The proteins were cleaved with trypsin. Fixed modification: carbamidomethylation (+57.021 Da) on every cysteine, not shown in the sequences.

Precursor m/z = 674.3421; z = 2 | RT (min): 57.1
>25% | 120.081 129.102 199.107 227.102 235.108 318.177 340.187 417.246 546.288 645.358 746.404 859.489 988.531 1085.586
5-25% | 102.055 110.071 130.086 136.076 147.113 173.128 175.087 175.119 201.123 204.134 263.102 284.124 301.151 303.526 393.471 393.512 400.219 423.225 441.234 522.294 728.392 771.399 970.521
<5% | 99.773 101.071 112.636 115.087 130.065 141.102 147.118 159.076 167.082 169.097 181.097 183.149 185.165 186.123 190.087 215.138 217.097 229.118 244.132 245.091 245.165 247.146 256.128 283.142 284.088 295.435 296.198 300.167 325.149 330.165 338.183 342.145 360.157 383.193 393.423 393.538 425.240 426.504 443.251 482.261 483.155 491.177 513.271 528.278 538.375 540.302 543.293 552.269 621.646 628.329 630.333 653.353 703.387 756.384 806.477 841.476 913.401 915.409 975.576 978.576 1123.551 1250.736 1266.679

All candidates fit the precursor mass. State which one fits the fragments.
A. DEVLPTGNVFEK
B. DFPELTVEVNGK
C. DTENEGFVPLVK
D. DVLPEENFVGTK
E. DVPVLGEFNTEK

Answer B: DFPELTVEVNGK. Matched ions (b and y): 3 for A, 13 for B, 1 for C, 2 for D and 1 for E.

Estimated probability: 99%
What each peak is:
227.102	int(PE)
859.489	y8
746.404	y7
235.108	a2
199.107	int(PE-CO)
120.081	F immonium
988.531	y9
1085.586	y10
318.177	y3
546.288	y5
645.358	y6
340.187	int(PEL)
417.246	y4
129.102	y1-H2O
147.113	y1
204.134	y2
102.055	E immonium
201.123	int(TV)
301.151	y3-NH3
970.521	y9-H2O
173.128	int(TV-CO)
130.086	y1-NH3
263.102	b2
400.219	y4-NH3
441.234	int(PELT)
728.392	y7-H2O
330.165	int(TVE)
229.118	int(VE)
528.278	y5-H2O
841.476	y8-H2O
443.251	int(ELTV)
628.329	y6-NH3
186.123	y2-H2O
543.293	y10^2+
540.302	int(PELTV)
360.157	b3
245.091	b2-H2O
215.138	int(LT)
300.167	y3-H2O
342.145	b3-H2O